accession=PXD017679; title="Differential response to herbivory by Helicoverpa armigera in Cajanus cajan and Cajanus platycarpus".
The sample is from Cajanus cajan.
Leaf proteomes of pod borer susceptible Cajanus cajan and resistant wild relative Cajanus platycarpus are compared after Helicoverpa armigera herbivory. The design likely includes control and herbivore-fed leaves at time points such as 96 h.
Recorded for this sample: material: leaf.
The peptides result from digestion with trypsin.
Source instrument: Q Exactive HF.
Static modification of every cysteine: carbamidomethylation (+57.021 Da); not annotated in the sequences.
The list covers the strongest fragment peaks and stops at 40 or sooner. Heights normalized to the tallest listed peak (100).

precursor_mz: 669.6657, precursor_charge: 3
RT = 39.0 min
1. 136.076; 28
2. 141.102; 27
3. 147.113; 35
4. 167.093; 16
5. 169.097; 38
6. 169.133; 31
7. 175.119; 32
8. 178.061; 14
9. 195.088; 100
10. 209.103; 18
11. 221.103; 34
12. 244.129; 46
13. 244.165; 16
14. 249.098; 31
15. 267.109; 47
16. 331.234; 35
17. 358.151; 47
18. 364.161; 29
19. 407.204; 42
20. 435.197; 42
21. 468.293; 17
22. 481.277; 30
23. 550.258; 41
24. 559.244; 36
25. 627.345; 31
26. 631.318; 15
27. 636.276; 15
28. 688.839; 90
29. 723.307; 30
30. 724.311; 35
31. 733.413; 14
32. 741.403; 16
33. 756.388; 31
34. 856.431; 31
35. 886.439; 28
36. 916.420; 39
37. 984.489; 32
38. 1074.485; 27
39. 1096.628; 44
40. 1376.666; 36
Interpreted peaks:
147.11 y1 +K
331.23 y3 +AL
468.29 y4 +H
741.40 y6 +SW
856.43 y7 +D
984.49 y8 +Q
1376.67 y12
688.84 y12++
169.10 b2 +AP
435.20 b4 +EH
631.32 b6 +PV
886.44 b9 +PTG
141.10 a2
407.20 a4
364.16 internal-PEH
636.28 internal-PTGHQD
Best candidate: APEHPVPTGHQDSWHALK, probability 99%
Modifications: none | Molecular formula: C90H131N27O26 | Calculated monoisotopic mass: 2005.9759 Da | Precursor error: -0.3 ppm | Explained intensity: 39% | Bond coverage: 10 of 17 | Residues the ladder does not order: A1-P2, E3-H4, P5-V6, P7-G9, S13-W14, A16-L17